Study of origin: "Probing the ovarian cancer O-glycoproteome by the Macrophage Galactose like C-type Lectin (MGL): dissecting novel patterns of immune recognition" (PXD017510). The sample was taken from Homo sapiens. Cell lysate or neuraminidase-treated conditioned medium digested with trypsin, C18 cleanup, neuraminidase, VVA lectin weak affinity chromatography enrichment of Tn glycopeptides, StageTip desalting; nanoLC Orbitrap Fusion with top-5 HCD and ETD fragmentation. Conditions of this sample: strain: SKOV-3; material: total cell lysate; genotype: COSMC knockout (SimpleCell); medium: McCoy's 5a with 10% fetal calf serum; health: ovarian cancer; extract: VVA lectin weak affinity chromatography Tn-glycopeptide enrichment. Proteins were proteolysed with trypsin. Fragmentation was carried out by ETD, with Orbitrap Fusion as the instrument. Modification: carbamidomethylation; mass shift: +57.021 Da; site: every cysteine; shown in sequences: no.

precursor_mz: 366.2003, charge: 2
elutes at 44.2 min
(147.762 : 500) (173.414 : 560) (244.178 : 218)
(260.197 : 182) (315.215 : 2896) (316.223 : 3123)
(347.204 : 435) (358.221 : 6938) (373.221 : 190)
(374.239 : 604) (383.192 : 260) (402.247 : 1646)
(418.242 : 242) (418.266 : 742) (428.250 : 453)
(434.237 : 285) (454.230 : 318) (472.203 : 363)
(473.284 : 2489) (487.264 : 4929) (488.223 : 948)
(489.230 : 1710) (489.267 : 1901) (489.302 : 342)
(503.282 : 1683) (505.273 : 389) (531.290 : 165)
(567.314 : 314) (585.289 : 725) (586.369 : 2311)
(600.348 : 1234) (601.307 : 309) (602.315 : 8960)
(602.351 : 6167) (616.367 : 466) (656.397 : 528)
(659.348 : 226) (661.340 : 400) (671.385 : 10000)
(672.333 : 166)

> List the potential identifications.
DLEGIGK
P(correct): 85%
Runners-up: DLEGGIK - 10%

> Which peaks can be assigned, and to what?
z4 at 358.221, y4 at 374.239, z5 at 487.264, y5 at 503.282, z6 at 600.348, c6-1 at 601.307, c6 at 602.315, y6 at 616.367

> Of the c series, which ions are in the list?
c6.

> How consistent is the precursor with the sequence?
By calculation the m/z is 366.2003, which means an error of -0.1 ppm.

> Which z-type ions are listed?
z4, z5 and z6.